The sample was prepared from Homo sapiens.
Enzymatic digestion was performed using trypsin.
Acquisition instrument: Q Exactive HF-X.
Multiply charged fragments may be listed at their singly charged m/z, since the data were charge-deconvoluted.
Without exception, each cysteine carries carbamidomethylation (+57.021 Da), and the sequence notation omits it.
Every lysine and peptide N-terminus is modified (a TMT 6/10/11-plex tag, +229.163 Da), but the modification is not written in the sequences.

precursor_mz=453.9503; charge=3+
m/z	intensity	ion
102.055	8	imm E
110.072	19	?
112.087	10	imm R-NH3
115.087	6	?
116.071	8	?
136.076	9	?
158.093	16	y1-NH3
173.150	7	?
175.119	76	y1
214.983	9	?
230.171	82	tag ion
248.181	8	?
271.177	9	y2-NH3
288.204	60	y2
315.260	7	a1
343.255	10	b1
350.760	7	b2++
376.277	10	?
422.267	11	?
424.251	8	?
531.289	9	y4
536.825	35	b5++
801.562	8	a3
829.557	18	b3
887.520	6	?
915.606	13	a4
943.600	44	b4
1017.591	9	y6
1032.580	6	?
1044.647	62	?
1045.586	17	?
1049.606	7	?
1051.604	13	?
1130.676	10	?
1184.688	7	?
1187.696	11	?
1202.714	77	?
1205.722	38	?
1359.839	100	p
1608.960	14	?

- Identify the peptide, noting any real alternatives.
  IKENELR [99%]

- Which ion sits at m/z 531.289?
  The annotation at m/z 531.289 is y4, which stands for the last 4 residues (NELR), charge 1+.

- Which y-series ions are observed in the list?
  y1, y2, y4 and y6.